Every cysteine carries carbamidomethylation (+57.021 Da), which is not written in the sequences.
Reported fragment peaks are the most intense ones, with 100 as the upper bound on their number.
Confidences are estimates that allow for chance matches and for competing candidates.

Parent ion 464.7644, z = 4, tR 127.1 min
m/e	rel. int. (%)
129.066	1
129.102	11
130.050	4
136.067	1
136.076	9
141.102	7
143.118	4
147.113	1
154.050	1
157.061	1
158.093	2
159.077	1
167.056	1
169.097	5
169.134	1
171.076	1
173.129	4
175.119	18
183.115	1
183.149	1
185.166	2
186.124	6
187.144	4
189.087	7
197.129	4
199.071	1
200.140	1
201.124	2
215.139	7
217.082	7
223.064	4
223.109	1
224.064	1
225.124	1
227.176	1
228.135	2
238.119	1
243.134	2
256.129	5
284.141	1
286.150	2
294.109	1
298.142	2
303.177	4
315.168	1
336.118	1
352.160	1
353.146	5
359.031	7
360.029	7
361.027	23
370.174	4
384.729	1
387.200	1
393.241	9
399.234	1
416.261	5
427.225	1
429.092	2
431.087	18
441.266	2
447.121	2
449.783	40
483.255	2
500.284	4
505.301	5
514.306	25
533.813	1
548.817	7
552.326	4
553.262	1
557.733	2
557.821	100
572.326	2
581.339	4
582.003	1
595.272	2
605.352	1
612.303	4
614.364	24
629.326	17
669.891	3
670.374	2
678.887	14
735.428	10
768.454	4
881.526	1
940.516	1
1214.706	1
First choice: no peptide assigned
Measured neutral mass: 1855.028 Da

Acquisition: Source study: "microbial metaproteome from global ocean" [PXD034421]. The sample was obtained from Escherichia coli. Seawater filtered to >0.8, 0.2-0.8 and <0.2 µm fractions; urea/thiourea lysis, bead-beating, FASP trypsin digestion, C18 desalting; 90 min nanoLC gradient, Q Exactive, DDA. Proteins were cut into peptides with trypsin. The data come from Q Exactive.